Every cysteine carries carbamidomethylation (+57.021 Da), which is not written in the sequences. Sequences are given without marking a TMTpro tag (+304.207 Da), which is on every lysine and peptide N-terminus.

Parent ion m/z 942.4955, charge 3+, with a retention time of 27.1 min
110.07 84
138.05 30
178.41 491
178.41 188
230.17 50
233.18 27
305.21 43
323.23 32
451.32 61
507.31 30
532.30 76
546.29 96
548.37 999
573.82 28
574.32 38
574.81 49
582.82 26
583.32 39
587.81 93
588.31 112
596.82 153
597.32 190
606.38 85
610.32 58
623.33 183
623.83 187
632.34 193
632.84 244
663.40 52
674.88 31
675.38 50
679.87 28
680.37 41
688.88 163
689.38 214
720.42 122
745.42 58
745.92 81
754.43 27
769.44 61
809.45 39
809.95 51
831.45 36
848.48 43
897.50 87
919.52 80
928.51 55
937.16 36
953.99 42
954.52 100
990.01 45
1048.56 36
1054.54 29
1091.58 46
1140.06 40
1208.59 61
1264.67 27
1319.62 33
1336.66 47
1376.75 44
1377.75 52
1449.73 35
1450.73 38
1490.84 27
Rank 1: TTVYQGHTALLQCEAQGDPK [very high]
Elemental formula: C110[13C]14H199N29[15N]4O39S; Monoisotopic mass: 2824.4675 Da; Precursor mass error: -1.0 ppm; Intensity explained: 75%; Bonds covered: 18 of 19; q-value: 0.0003; From protein: Inactive tyrosine-protein kinase 7 (PTK7, Q13308); Residues: 601-620; Organism: Homo sapiens; Neutral mass: 2824.465 Da
What each peak is: y1 451.32, y2 548.37, y3 663.40, y4 720.42, y5 848.48, y6 919.52, y7 1048.56, y8 1208.59, y9 1336.66, y10 1449.73, b2 507.31, b3 606.38, b4 769.44, b5 897.50, b6 954.52, b7 1091.58, b7²⁺ 546.29, b8²⁺ 596.82, b9²⁺ 632.34, b10 1376.75, b10²⁺ 688.88, b11²⁺ 745.42, b12²⁺ 809.45, b14²⁺ 953.99, y5-NH3 831.45, y9-NH3 1319.62, b8-H2O²⁺ 587.81, b9-H2O²⁺ 623.33, b10-H2O²⁺ 679.87, imm. H 110.07, cleaved tag 305.21, b8-H2O²⁺ isotope 588.31, b8²⁺ isotope 597.32, b9-H2O²⁺ isotope 623.83, b9²⁺ isotope 632.84, b10-H2O²⁺ isotope 680.37, b10²⁺ isotope 689.38, b11²⁺ isotope 745.92, b12²⁺ isotope 809.95, b10 isotope 1377.75, y10 isotope 1450.73

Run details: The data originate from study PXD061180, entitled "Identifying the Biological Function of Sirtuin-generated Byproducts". The sample originates from Homo sapiens. Conditions of this sample: strain: HCT116; material: cell lysate; extract: soluble fraction after 48-58 °C heat gradient; multiplexed treatments: water control, O-acetyl-ADP-ribose, ADP-ribose, nicotinamide, NAD, AMP (1 mM each). Proteolysis was carried out with trypsin. Run on Orbitrap Fusion Lumos, fragmented with HCD.